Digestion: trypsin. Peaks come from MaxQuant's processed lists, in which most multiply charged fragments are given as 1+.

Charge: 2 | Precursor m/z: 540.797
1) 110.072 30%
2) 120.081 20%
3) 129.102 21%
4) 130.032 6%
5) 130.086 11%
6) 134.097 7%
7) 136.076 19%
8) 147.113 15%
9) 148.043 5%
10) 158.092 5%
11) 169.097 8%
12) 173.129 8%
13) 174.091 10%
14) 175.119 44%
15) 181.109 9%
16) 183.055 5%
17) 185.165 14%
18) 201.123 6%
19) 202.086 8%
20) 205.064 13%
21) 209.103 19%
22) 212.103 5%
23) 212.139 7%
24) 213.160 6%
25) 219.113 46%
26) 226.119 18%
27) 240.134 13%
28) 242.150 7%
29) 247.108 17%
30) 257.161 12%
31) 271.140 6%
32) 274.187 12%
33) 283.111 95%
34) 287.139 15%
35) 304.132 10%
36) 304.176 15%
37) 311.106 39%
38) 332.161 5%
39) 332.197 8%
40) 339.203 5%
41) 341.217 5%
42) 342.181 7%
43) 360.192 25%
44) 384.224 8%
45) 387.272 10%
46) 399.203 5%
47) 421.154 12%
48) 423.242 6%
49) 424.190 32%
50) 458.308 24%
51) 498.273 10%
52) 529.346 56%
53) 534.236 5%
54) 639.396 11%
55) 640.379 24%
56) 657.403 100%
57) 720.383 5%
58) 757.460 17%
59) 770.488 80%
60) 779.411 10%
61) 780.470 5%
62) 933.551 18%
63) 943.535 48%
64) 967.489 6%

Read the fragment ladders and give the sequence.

The precursor sits at m/z 540.797 with charge 2+, so the neutral mass is 1079.579 Da.

y fragments, read from the C-terminus, starting with one water and one proton (19.018):
y1 175.119: +156.101 = R
y2 274.187: +99.068 = V
y3 387.272: +113.085 = L/I
y4 458.308: +71.036 = A
y5 529.346: +71.038 = A
y6 657.403: +128.057 = Q
y7 770.488: +113.085 = L/I
y8 933.551: +163.063 = Y
Beyond the last y ion, up to the whole peptide (MH+): 147.04 = M(+15.99)

Starting from a proton (1.007), the b series reads from the N-terminus:
b2 311.106: +310.099 = a mass that would fit M(+15.99) + Y
b3 424.190: +113.084 = L/I

M(ox)YLQAAIVR matches; calculated mass 1079.580 Da. These steps cannot tell L from I.

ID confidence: almost certain, 99%
Ion assignments: {"y6": 657.40, "a2": 283.11, "y7": 770.49, "y5": 529.35, "y1": 175.12, "b2": 311.11, "b3": 424.19, "b3-CH4SO": 360.19, "y6-NH3": 640.38, "y4": 458.31, "imm. Y": 136.08, "y8": 933.55, "b2-CH4SO": 247.11, "internal IV-CO": 185.17, "y2-NH3": 257.16, "y2": 274.19, "y3": 387.27, "internal LQAA": 384.22, "internal LQ": 242.15, "internal QAA": 271.14, "internal IV": 213.16, "y1-NH3": 158.09, "b4-H2O": 534.24}